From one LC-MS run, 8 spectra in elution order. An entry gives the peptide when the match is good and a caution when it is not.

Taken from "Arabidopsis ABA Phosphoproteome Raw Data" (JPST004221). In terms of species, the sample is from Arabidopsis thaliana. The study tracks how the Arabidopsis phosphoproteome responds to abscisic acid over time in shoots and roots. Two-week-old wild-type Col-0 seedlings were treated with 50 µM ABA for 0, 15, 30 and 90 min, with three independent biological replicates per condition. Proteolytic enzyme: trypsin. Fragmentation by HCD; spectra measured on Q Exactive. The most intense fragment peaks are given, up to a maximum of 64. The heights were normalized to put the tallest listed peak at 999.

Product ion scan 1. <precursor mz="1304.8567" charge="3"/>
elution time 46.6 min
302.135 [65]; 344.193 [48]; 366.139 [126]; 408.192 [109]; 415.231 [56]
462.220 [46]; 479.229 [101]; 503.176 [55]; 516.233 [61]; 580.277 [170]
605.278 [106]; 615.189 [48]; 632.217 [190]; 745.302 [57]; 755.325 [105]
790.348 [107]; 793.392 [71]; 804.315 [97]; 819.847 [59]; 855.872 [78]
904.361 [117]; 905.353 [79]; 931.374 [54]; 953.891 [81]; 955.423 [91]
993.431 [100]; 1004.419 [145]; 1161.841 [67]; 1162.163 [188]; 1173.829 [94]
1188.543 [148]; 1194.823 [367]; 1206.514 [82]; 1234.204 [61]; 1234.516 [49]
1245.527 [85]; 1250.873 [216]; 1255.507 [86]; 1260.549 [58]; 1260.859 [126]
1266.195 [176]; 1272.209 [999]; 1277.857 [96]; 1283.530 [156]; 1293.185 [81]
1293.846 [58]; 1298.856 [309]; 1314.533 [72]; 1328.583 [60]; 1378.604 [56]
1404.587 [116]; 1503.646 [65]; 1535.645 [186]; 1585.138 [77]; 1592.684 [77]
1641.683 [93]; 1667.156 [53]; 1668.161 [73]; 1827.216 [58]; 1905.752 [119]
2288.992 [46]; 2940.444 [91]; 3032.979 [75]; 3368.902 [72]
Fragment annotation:
m/z 344.193: y4-CH4SO
m/z 408.192: y4
m/z 415.231: y5-CH4SO
m/z 479.229: y5
m/z 503.176: b5
m/z 580.277: y6
m/z 615.189: b6-NH3
m/z 632.217: b6
m/z 745.302: b7
m/z 755.325: y14-H3PO4 2+
m/z 793.392: y8
m/z 804.315: y14 2+
m/z 819.847: y15-H3PO4 2+
m/z 904.361: y16 2+
m/z 931.374: b9
m/z 953.891: y17 2+
m/z 955.423: y18-H3PO4 2+
m/z 1004.419: y18 2+
m/z 1188.543: y11
m/z 1272.209: prec-H3PO4 3+
m/z 1283.530: prec-CH4SO 3+
m/z 1298.856: prec-H2O 3+
m/z 1404.587: b13
m/z 1535.645: y28-H3PO4 2+
m/z 1667.156: b29 2+
m/z 1905.752: b17
Potential peptides:
- DTDGNEIGEETKDEQEDTVAEHS[+79.9663]DHEENVTAM[+15.9949]GGK - fairly confident, 90%
PTMs: phosphorylation on S23 and oxidation on M32; Share of listed intensity explained: 51%

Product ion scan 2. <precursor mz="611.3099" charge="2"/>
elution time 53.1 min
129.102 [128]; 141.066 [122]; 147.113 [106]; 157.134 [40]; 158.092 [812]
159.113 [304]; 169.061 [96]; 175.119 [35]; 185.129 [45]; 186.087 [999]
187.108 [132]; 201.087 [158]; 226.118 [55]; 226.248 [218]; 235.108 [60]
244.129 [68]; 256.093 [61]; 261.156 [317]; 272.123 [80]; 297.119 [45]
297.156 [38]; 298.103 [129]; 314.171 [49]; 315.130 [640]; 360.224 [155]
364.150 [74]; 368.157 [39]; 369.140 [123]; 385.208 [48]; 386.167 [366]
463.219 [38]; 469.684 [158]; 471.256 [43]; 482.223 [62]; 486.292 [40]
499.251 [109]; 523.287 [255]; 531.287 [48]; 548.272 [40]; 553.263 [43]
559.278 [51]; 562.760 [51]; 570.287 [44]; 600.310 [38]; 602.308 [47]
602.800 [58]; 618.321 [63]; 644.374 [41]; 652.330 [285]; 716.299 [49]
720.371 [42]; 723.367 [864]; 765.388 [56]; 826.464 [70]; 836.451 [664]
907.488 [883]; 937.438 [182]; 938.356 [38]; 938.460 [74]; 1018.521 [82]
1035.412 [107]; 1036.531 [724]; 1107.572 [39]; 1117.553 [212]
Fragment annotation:
m/z 129.102: y1-H2O
m/z 147.113: y1
m/z 157.134: int. AL-CO
m/z 158.092: a2
m/z 169.061: b2-NH3
m/z 185.129: int. AL
m/z 186.087: b2
m/z 201.087: int. AE
m/z 244.129: y2-NH3
m/z 261.156: y2
m/z 272.123: int. AEA
m/z 297.119: b3-H2O
m/z 298.103: b3-NH3
m/z 314.171: int. EAL
m/z 315.130: b3
m/z 360.224: y3
m/z 364.150: int. AEY
m/z 368.157: b4-H2O
m/z 369.140: b4-NH3
m/z 385.208: int. AEAL
m/z 386.167: b4
m/z 463.219: int. AEYV
m/z 471.256: a5
m/z 482.223: b5-NH3
m/z 499.251: b5
m/z 523.287: y4
m/z 553.263: b6-NH3
m/z 570.287: b6
m/z 602.308: prec-H2O 2+
m/z 602.800: prec-NH3 2+
m/z 652.330: y5
m/z 723.367: y6
m/z 836.451: y7
m/z 907.488: y8
m/z 1018.521: y9-H2O
m/z 1036.531: y9
m/z 1107.572: y10
Potential peptides:
- NAEALAEYVNK - confident, 99%
PTMs: none; Share of listed intensity explained: 79%

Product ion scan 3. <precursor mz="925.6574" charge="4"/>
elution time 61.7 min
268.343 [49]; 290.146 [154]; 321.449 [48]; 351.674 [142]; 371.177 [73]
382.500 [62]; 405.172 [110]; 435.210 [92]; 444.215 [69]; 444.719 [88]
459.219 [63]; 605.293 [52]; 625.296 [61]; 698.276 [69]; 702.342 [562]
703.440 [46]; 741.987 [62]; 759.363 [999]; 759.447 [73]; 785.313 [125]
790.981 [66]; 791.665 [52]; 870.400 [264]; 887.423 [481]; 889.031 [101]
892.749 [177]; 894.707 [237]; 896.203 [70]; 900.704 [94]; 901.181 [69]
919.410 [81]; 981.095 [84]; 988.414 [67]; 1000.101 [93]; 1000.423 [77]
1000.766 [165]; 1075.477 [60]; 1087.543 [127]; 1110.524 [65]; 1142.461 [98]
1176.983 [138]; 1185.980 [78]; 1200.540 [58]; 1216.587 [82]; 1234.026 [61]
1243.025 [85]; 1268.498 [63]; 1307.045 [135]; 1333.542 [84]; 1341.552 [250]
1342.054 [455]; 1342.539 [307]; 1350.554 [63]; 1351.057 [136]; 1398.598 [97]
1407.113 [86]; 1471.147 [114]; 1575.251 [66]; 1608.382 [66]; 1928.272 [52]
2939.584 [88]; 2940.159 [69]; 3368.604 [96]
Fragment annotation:
m/z 290.146: y2
m/z 351.674: y6 2+
m/z 371.177: y7-H2O 2+
m/z 405.172: y3
m/z 435.210: y8-H2O 2+
m/z 444.215: y8 2+
m/z 459.219: b4
m/z 605.293: y5
m/z 625.296: b6-H3PO4
m/z 698.276: b13 2+
m/z 702.342: y6
m/z 759.363: y7
m/z 790.981: b22 3+
m/z 870.400: y8-NH3
m/z 887.423: y8
m/z 900.704: b25 3+
m/z 981.095: b27 3+
m/z 1000.101: b28 3+
m/z 1087.543: y10
m/z 1142.461: b21 2+
m/z 1176.983: b22-H2O 2+
m/z 1185.980: b22 2+
m/z 1216.587: y11
m/z 1234.026: b23-NH3 2+
m/z 1307.045: b24 2+
m/z 1341.552: b25-H2O 2+
m/z 1342.054: b25-NH3 2+
m/z 1350.554: b25 2+
m/z 1351.057: b25 2+ M+1
m/z 1398.598: b26-NH3 2+
m/z 1407.113: b26 2+
m/z 1471.147: b27 2+
Potential peptides:
- SENKPS[+79.9663]PSSASNESYTSNHAQSIESLQGPTVDDR - tentative, 60%
- SENKPSPSS[+79.9663]ASNESYTSNHAQSIESLQGPTVDDR - doubtful, 10%
- SENKPSPS[+79.9663]SASNESYTSNHAQSIESLQGPTVDDR - doubtful, 5%
- SENKPSPSSAS[+79.9663]NESYTSNHAQSIESLQGPTVDDR - doubtful, 5%
The doubt is over which residue is modified.

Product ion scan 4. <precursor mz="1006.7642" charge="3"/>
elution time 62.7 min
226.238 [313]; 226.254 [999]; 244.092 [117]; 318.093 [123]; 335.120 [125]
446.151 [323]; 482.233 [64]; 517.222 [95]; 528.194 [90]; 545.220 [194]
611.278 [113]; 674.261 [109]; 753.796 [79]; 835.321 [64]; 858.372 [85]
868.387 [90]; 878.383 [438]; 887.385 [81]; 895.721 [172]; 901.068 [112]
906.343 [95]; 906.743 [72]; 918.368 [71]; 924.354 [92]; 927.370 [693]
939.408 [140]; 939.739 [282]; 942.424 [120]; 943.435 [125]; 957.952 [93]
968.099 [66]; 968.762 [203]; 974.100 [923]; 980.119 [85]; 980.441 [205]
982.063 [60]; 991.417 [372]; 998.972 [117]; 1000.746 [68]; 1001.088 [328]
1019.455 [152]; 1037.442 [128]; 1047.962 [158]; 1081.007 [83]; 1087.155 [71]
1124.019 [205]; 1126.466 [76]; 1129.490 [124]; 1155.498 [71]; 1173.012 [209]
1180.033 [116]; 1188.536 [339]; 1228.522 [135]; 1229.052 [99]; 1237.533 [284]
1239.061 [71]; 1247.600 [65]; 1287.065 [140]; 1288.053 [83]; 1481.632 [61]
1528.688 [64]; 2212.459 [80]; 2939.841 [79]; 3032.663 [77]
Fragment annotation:
m/z 244.092: int. DQ
m/z 318.093: b3
m/z 446.151: b4
m/z 482.233: y4
m/z 517.222: a5
m/z 528.194: b5-NH3
m/z 545.220: b5
m/z 611.278: y5
m/z 674.261: b6
m/z 753.796: y12 2+
m/z 835.321: y13 2+
m/z 868.387: y7
m/z 878.383: y15-H3PO4 2+
m/z 901.068: y22 3+
m/z 906.343: b8-H2O
m/z 918.368: y15-H2O 2+
m/z 924.354: b8
m/z 927.370: y15 2+
m/z 939.408: y23 3+
m/z 939.739: y23 3+ M+1
m/z 942.424: y16-H3PO4 2+
m/z 974.100: prec-H3PO4 3+
m/z 991.417: y16 2+
m/z 998.972: y17-H3PO4 2+
m/z 1000.746: prec-H2O 3+
m/z 1001.088: prec-NH3 3+
m/z 1037.442: b9
m/z 1047.962: y17 2+
m/z 1124.019: y19-H3PO4 2+
m/z 1126.466: y9
m/z 1129.490: y18 2+
m/z 1155.498: b20-H3PO4 2+
m/z 1173.012: y19 2+
m/z 1188.536: y20-H3PO4 2+
m/z 1228.522: y20-H2O 2+
m/z 1237.533: y20 2+
m/z 1287.065: y21 2+
Potential peptides:
- SDDQVESYIKPSYGRS[+79.9663]EEQEEGSYR - fairly confident, 95%
PTMs: phosphorylation on S16; Share of listed intensity explained: 65%; Protein match: Uncharacterized protein At5g39570 (At5g39570, Q9FKA5); Residues: 276-300; Protein's organism: Arabidopsis thaliana

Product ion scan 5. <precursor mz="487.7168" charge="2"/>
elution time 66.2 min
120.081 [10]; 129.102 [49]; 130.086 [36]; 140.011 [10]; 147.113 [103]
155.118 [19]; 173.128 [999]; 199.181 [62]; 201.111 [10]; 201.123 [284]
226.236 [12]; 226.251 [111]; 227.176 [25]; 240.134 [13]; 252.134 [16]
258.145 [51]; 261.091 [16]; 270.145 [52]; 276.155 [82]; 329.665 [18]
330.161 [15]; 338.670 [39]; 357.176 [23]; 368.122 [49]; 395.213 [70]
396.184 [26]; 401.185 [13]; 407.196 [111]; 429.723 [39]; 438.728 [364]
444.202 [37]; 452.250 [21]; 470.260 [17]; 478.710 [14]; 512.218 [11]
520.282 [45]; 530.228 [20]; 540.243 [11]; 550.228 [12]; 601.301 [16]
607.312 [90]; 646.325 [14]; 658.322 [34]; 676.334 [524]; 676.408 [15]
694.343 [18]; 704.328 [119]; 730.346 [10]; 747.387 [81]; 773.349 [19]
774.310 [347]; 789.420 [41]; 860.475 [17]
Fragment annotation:
m/z 129.102: y1-H2O
m/z 130.086: y1-NH3
m/z 147.113: y1
m/z 173.128: a2
m/z 201.123: b2
m/z 252.134: y4-NH3 2+
m/z 258.145: y2-H2O
m/z 261.091: int. ME
m/z 270.145: b3-H3PO4
m/z 276.155: y2
m/z 338.670: y6-H3PO4 2+
m/z 357.176: b4-H3PO4
m/z 368.122: b3
m/z 395.213: y7-H3PO4 2+
m/z 407.196: y3
m/z 438.728: prec-H3PO4 2+
m/z 444.202: y7 2+
m/z 470.260: b5-H3PO4
m/z 478.710: prec-H2O 2+
m/z 520.282: y4
m/z 550.228: b5-H2O
m/z 601.301: b6-H3PO4
m/z 607.312: y5
m/z 676.334: y6-H3PO4
m/z 730.346: b7-H3PO4
m/z 774.310: y6
m/z 789.420: y7-H3PO4
Potential peptides:
- SLS[+79.9663]SLMEK - confident, 99%
PTMs: phosphorylation on S3; Share of listed intensity explained: 82%

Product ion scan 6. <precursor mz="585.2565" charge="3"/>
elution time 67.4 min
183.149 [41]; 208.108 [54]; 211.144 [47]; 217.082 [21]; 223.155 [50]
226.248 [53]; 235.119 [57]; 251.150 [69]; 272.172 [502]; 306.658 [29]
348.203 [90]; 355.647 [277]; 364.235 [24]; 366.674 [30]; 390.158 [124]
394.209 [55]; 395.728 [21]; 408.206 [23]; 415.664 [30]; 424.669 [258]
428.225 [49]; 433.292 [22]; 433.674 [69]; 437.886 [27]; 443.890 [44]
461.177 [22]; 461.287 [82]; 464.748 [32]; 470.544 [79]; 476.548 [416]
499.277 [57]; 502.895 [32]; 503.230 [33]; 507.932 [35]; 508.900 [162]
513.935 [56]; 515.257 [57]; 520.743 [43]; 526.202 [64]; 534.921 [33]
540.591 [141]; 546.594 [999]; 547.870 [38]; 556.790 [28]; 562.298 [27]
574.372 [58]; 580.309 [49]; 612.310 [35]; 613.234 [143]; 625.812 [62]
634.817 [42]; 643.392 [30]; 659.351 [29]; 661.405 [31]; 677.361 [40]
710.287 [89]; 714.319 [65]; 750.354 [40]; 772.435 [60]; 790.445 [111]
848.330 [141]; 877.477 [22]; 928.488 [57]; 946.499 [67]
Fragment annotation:
m/z 183.149: a2
m/z 211.144: b2
m/z 272.172: y2
m/z 306.658: y6-H3PO4 2+
m/z 348.203: b3
m/z 355.647: y6 2+
m/z 364.235: int. HIL
m/z 390.158: y7-H3PO4 2+
m/z 395.728: b7 2+
m/z 428.225: y4-H3PO4
m/z 433.292: a4
m/z 433.674: y8-H3PO4 2+
m/z 461.287: b4
m/z 515.257: y5-H3PO4
m/z 526.202: y4
m/z 574.372: b5
m/z 612.310: y6-H3PO4
m/z 613.234: y5
m/z 643.392: b6-H2O
m/z 661.405: b6
m/z 677.361: int. PHILSE
m/z 710.287: y6
m/z 772.435: b7-H2O
m/z 790.445: b7
m/z 877.477: b8
m/z 946.499: b9-H3PO4
Potential peptides:
- LPHILSESS[+79.9663]PSSS[+79.9663]PR - fairly confident, 95%
PTMs: phosphorylation on S9 and phosphorylation on S13; Share of listed intensity explained: 39%

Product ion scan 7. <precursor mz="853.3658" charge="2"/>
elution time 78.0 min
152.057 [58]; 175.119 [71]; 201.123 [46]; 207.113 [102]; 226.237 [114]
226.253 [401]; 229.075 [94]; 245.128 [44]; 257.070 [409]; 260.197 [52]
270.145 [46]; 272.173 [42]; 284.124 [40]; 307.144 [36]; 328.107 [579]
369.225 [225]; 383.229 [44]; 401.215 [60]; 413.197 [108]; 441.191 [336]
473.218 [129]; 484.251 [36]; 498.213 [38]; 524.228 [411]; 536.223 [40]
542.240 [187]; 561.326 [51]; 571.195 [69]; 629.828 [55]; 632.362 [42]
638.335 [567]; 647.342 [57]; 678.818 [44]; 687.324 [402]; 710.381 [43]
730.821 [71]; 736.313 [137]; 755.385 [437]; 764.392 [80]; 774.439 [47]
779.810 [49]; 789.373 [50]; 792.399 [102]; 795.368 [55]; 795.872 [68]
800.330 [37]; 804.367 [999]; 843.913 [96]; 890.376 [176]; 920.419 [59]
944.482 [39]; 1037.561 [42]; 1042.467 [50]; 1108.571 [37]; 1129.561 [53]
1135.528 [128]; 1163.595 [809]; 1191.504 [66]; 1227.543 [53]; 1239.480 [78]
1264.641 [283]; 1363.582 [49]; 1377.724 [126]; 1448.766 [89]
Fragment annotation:
m/z 207.113: a2
m/z 307.144: y2
m/z 473.218: y4-H3PO4
m/z 571.195: y4
m/z 687.324: y13-H3PO4 2+
m/z 736.313: y13 2+
m/z 804.367: prec-H3PO4 2+
m/z 1037.561: b11-H3PO4
m/z 1135.528: b11
Potential peptides:
- SFPGGS[+79.9663]GPIRVPS[+79.9663]C[+57.0215]K - tentative, 40%
- S[+79.9663]FPGGSGPIRVPS[+79.9663]C[+57.0215]K - doubtful, 20%
The doubt is over which residue is modified.

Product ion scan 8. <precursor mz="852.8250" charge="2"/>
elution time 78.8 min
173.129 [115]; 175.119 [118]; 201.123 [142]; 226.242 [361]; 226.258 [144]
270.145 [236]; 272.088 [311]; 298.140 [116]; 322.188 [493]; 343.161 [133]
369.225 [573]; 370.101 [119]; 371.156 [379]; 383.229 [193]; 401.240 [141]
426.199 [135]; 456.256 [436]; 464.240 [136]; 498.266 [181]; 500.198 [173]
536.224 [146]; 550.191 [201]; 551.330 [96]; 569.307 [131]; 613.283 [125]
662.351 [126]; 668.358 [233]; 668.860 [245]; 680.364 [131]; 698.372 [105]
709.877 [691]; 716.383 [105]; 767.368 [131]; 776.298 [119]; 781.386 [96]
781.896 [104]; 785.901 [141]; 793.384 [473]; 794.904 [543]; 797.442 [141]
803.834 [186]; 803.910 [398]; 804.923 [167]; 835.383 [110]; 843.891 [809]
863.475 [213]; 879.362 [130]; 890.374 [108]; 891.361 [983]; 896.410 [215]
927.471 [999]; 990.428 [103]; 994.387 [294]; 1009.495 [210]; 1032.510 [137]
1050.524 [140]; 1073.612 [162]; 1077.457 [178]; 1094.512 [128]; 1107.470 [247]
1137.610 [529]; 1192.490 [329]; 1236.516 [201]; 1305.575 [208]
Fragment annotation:
m/z 175.119: y1
m/z 272.088: b3-H3PO4
m/z 369.225: y3
m/z 371.156: b4-H3PO4
m/z 500.198: b5-H3PO4
m/z 536.224: y4
m/z 551.330: y5-H3PO4
m/z 613.283: b6-H3PO4
m/z 781.386: y7-H3PO4
m/z 803.834: prec-H3PO4 2+
m/z 879.362: y7
m/z 896.410: y8-H3PO4
m/z 994.387: y8
m/z 1009.495: y9-H3PO4
m/z 1107.470: y9
m/z 1236.516: y10
Potential peptides:
- S[+79.9663]DSVELDDDLS[+79.9663]PPR - leaning, 70%
- SDS[+79.9663]VELDDDLS[+79.9663]PPR - doubtful, 30%
The doubt is over which residue is modified.